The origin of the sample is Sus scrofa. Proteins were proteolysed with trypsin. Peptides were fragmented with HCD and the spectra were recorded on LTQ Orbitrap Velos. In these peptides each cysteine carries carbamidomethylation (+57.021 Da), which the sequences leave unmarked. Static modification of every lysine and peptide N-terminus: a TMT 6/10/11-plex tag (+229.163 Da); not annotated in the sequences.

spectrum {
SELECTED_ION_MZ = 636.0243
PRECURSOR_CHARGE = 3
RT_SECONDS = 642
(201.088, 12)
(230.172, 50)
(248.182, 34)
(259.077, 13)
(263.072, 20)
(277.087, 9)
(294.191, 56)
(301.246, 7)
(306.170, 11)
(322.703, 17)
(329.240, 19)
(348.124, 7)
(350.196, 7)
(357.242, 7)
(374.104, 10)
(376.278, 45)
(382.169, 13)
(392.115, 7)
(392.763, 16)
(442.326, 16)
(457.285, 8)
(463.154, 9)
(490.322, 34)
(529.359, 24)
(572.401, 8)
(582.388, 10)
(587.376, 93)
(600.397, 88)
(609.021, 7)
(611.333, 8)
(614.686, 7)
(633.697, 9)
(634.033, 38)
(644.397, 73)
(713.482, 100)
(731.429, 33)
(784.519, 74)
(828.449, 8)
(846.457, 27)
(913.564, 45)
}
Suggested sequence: VISALAEM[Oxidation]DSGPNK
Conf.: 99%
Molecular formula: C76[13C]8H142N18[15N]2O27S; Theoretical neutral mass: 1905.0283 Da; Intensity explained: 85%
Annotated peaks: 201.088 int. AE, 230.172 tag ion, 259.077 int. EM[Oxidation]-H2O, 263.072 int. M[Oxidation]D, 277.087 int. EM[Oxidation], 294.191 y3++, 301.246 a1+, 322.703 y4++, 329.240 b1+, 348.124 int. AEM[Oxidation], 374.104 int. EM[Oxidation]D-H2O, 376.278 y1+, 392.115 int. EM[Oxidation]D, 442.326 b2+, 463.154 int. AEM[Oxidation]D, 490.322 y2+, 529.359 b3+, 572.401 a4+, 582.388 b4-H2O+, 587.376 y3+, 600.397 b4+, 614.686 precursor-CH4SO+++, 644.397 y4+, 713.482 b5+, 731.429 y5+, 784.519 b6+, 828.449 y6-H2O+, 846.457 y6+, 913.564 b7+